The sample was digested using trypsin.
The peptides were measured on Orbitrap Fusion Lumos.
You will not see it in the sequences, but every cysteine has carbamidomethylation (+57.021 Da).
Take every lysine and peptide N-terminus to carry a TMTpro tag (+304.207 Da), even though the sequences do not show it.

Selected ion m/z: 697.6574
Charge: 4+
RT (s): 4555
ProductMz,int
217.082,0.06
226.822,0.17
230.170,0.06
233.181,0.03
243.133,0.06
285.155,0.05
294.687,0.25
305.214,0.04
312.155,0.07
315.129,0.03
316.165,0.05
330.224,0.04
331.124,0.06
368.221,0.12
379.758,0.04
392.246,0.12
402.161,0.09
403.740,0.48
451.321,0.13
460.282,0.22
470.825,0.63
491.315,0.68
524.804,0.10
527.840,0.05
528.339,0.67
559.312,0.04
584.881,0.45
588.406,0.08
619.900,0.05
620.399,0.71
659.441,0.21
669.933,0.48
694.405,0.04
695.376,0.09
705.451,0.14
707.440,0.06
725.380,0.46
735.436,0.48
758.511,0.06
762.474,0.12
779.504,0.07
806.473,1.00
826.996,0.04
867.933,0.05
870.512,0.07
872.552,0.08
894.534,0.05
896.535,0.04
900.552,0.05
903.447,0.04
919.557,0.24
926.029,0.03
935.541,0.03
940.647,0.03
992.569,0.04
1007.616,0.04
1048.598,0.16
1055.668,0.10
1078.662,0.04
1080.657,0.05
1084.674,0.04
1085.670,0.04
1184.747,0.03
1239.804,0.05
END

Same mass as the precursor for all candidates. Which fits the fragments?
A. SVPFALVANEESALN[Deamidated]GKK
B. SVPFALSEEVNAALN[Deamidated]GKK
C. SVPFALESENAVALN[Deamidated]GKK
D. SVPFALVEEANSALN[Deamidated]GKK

The peptide is SVPFALESENAVALN[Deamidated]GKK (C).

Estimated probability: 0.99
Labelled peaks: internal-ES = 217.08, internal-LE = 243.13, internal-NAV = 285.16, whole tag = 305.21, internal-ENA = 315.13, internal-PFA = 316.17, internal-SEN = 331.12, b1 = 392.25, internal-SENA = 402.16, y1 = 451.32, y3++ = 470.83, b2 = 491.32, y4++ = 528.34, y5++ = 584.88, y6++ = 620.40, y7++ = 669.93, y8++ = 705.45, a4 = 707.44, b4 = 735.44, y9++ = 762.47, b5 = 806.47, y10++ = 827.00, y11++ = 870.51, b6 = 919.56, y12-H2O++ = 926.03, y3 = 940.65, b7 = 1048.60, y4 = 1055.67